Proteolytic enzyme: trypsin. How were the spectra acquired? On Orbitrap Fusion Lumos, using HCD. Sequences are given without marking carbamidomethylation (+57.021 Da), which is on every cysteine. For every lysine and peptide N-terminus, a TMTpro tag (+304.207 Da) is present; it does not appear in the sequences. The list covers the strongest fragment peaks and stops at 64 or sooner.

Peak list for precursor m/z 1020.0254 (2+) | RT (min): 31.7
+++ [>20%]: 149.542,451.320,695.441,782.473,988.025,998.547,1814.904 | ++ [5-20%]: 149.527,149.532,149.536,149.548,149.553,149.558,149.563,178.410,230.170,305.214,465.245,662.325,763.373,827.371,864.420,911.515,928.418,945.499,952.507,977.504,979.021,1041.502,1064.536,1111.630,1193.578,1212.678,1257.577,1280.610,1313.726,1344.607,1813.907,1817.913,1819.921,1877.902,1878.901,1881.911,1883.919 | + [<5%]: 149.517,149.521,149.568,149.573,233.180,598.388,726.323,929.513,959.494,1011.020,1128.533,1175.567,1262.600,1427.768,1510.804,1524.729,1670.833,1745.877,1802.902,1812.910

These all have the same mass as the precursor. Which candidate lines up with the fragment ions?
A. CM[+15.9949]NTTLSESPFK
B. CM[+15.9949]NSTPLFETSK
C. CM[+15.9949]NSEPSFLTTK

Answer: A
In terms of matched b and y ions, the counts are 18 for A, 5 for B and 5 for C.

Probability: 99%
Identified fragments: 451.320 -> y1+, 598.388 -> y2+, 695.441 -> y3+, 782.473 -> y4+, 911.515 -> y5+, 998.547 -> y6+, 1111.630 -> y7+, 1212.678 -> y8+, 1313.726 -> y9+, 1427.768 -> y10+, 465.245 -> b1+, 726.323 -> b3+, 827.371 -> b4+, 928.418 -> b5+, 1041.502 -> b6+, 1128.533 -> b7+, 1257.577 -> b8+, 1344.607 -> b9+, 1510.804 -> y11-CH4SO+, 662.325 -> b3-CH4SO+, 763.373 -> b4-CH4SO+, 864.420 -> b5-CH4SO+, 977.504 -> b6-CH4SO+, 1064.536 -> b7-CH4SO+, 1193.578 -> b8-CH4SO+, 1280.610 -> b9-CH4SO+, 1524.729 -> b11-CH4SO+, 988.025 -> precursor-CH4SO++, 1011.020 -> precursor-H2O++, 305.214 -> intact tag